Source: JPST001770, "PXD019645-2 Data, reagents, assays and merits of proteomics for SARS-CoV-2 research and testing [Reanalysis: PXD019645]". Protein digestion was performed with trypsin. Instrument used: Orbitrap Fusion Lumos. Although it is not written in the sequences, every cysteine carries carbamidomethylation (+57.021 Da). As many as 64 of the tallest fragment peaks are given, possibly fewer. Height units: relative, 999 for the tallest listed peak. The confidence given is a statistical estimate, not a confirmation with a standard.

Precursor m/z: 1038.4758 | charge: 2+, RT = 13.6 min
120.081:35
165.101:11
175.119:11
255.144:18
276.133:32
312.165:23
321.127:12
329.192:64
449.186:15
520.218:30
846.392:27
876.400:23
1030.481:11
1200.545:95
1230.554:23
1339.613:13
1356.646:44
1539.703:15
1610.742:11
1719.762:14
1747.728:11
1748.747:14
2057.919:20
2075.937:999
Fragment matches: y(1) +R (175.119); y(3) +GP (329.192); y(7) (846.392); y(10) +PQE (1200.545); y(11) +R (1356.646); b(2) +[+42.0106]-MF (321.127); b(3) +Q (449.186); b(4) +A (520.218); b(7) +AER (876.400); b(10) +PQE (1230.554); y(2)-17 (255.144); y(3)-17 (312.165); y(11)-17 (1339.613); y(13)-17 (1539.703); y(14)-17 (1610.742); precursor (2075.937); imm(F) (120.081)
Proposed peptides: {"[+42.0106]-MFQAAERPQEWAMEGPR": "99%"}
Mods: acetylation on the N-terminus
Error: +0.8 ppm
Bonds covered: 8 of 16
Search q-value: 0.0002
Measured neutral mass: 2074.937 Da